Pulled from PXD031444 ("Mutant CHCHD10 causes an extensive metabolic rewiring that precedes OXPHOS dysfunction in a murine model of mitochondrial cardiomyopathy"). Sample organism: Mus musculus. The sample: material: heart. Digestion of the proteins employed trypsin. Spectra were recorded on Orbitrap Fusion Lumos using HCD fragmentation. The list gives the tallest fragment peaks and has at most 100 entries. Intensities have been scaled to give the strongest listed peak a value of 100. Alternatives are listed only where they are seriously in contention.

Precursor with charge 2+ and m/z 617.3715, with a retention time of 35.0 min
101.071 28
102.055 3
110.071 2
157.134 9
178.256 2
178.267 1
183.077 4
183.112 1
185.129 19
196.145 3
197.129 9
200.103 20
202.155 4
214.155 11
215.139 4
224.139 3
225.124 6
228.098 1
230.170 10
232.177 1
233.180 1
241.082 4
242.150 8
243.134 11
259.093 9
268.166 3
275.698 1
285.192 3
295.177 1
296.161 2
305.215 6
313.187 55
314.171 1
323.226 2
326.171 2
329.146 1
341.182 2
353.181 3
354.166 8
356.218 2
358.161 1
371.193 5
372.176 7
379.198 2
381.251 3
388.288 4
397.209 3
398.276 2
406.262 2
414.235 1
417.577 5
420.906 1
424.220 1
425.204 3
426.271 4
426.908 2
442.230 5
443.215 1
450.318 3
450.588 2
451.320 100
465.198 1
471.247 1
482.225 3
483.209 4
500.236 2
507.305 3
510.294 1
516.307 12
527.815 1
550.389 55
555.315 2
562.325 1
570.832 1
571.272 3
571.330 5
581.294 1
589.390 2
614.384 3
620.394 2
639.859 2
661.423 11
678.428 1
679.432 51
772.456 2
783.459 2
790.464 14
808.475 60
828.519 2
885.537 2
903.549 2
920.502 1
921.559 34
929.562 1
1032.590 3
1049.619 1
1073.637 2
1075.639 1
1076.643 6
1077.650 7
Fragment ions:
ion	m/z
Imm-Q	101.071
Imm-E	102.055
a2	157.134
b2	185.129
internal AQ	200.103
internal QL-CO	214.155
internal LE-CO	215.139
internal LE-H2O	225.124
internal EE-H2O	241.082
internal QL	242.150
internal LE	243.134
internal EE	259.093
a3	285.192
b3-H2O	295.177
b3-NH3	296.161
whole tag	305.215
b3	313.187
internal QLE-H2O	353.181
internal LEE-H2O	354.166
internal EEV	358.161
internal QLE	371.193
internal LEE	372.176
a4	398.276
b4	426.271
internal AQLE	442.230
y1	451.320
internal LEEV	471.247
internal QLEE	500.236
y6-H2O 2+	516.307
y2	550.389
b5	555.315
y3-H2O	661.423
y3	679.432
y4-H2O	790.464
y4	808.475
y5-H2O	903.549
y5	921.559
y6-NH3	1032.590
y6	1049.619
Peptide call: IAQLEEVK(+304.21), 99%
Formula: C49[13C]7H97N11[15N]2O17 | Monoisotopic mass: 1232.7301 Da | Mass error: -1.3 ppm | Cleavages seen: 6 of 7 | Observed mass: 1232.728 Da